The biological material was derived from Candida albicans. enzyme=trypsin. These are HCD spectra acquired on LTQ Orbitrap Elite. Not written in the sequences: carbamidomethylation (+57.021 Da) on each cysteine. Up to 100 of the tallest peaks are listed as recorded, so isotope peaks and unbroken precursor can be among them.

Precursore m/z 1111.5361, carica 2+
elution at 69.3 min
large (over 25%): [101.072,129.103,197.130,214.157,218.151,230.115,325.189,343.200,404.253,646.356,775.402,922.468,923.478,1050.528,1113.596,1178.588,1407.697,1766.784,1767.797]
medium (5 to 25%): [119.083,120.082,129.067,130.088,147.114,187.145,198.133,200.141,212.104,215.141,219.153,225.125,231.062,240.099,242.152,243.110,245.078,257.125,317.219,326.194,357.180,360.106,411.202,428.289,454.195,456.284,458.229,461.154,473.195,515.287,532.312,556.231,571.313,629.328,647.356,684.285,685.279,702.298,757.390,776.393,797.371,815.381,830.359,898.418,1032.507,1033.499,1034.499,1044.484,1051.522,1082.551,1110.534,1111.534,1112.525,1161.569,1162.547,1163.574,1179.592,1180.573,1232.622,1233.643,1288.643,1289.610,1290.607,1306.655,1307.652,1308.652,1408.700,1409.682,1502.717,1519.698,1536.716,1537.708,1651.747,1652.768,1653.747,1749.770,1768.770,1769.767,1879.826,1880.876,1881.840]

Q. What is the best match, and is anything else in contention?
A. LTQIDDETQQQFENQSVAK, probability 99%

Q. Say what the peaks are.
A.
  147.114 y1 +K
  218.151 y2 +A
  317.219 y3 +V
  404.253 y4 +S
  532.312 y5 +Q
  646.356 y6 +N
  775.402 y7 +E
  922.468 y8 +F
  1050.528 y9 +Q
  1178.588 y10 +Q
  1306.655 y11 +Q
  1407.697 y12 +T
  1766.784 y15 +DDE
  215.141 b2 +LT
  343.200 b3 +Q
  456.284 b4 +I
  571.313 b5 +D
  815.381 b7 +DE
  1044.484 b9 +TQ
  129.103 y1-H2O
  130.088 y1-NH3
  200.141 y2-H2O
  515.287 y5-NH3
  629.328 y6-NH3
  757.390 y7-H2O
  1033.499 y9-NH3
  1161.569 y10-NH3
  1288.643 y11-H2O
  1289.610 y11-NH3
  1519.698 y13-NH3
  1749.770 y15-NH3
  197.130 b2-H2O
  325.189 b3-H2O
  797.371 b7-H2O
  898.418 b8-H2O
  187.145 a2
  428.289 a4
  1111.534 p²⁺
  212.104 int TQ-H2O
  214.157 int QI-CO
  230.115 int TQ
  231.062 int DD
  242.152 int QI
  243.110 int NQ
  245.078 int DE
  257.125 int QQ
  357.180 int QID
  360.106 int DDE
  458.229 int TQID
  461.154 int DDET
  101.072 imm(Q)
  120.082 imm(F)
  198.133 b2-H2O isotope
  219.153 y2 isotope
  326.194 b3-H2O isotope
  647.356 y6 isotope
  923.478 y8 isotope
  1034.499 y9-NH3 isotope
  1179.592 y10 isotope
  1290.607 y11-NH3 isotope
  1307.652 y11 isotope
  1308.652 y11 2nd isotope
  1408.700 y12 isotope
  1767.797 y15 isotope

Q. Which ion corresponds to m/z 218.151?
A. At m/z 218.151 the ion is y2, which denotes the last 2 residues (AK), charge 1+.